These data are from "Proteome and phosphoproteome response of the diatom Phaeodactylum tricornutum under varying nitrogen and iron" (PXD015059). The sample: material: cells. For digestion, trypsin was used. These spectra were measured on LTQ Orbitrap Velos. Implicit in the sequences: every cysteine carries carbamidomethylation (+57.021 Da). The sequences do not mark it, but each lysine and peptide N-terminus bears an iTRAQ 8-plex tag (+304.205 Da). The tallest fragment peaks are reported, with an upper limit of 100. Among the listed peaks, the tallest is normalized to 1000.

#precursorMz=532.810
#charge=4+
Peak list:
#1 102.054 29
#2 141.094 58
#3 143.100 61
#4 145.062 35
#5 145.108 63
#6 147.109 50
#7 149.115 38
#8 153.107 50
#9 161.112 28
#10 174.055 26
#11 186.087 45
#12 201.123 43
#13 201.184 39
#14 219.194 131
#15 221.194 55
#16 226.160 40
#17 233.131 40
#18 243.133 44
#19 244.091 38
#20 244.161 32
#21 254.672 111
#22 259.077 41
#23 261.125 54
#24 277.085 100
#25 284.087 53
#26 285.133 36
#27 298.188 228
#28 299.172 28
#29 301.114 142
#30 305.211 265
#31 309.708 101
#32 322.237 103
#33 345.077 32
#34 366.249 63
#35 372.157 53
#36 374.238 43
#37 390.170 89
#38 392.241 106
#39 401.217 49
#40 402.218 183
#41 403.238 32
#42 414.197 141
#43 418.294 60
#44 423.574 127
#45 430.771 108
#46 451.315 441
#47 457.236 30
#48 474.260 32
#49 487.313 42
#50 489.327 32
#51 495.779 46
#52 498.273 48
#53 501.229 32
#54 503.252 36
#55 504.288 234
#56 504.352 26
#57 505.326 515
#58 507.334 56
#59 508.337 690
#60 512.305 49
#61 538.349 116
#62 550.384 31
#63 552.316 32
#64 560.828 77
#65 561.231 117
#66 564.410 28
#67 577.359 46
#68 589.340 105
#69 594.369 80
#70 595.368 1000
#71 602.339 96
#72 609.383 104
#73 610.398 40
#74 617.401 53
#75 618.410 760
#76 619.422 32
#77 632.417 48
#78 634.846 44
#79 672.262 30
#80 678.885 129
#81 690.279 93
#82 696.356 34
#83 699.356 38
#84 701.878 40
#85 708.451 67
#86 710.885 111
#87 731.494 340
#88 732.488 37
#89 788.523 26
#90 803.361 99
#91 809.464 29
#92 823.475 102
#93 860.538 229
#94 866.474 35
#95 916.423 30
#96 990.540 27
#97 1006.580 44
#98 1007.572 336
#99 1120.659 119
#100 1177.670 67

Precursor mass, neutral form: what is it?
2127.211 Da, found by subtracting 1.00728 from the m/z and multiplying the difference by 4.

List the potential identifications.
SLLLEM[+15.9949]LGQDLSGK
How sure: very strong, 99%
Other candidates: -

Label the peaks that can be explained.
102.054 (imm E) | 186.087 (internal GQ) | 201.123 (internal LS) | 226.160 (y1²⁺) | 233.131 (internal M[+15.9949]L-CO) | 243.133 (internal LE) | 244.091 (internal QD) | 254.672 (y2²⁺) | 261.125 (internal M[+15.9949]L) | 277.085 (internal EM[+15.9949]) | 298.188 (y3²⁺) | 299.172 (internal LGQ) | 301.114 (internal GQD) | 305.211 (intact tag) | 372.157 (internal LEM[+15.9949]-H2O) | 390.170 (internal LEM[+15.9949]) | 392.241 (b1) | 403.238 (y5-H2O²⁺) | 414.197 (internal LGQD) | 451.315 (y1) | 487.313 (b2-H2O) | 495.779 (y7-H2O²⁺) | 503.252 (internal LLEM[+15.9949]) | 505.326 (b2) | 508.337 (y2) | 552.316 (y8-H2O²⁺) | 577.359 (y3-H2O) | 595.368 (y3) | 618.410 (b3) | 634.846 (y9²⁺) | 699.356 (y10²⁺) | 708.451 (y4) | 731.494 (b4) | 823.475 (y5) | 860.538 (b5) | 990.540 (y7-H2O) | 1007.572 (b6) | 1120.659 (b7) | 1177.670 (b8)

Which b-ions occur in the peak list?
b1, b2, b3, b4, b5, b6, b7 and b8.

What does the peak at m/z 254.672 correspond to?
Identity of m/z 254.672: y2²⁺ - the last 2 residues (GK), charge 2+.

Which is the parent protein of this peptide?
SET domain-containing protein (PTTT1_LOCUS2480, A0A8J9RY90), residues 195 to 208.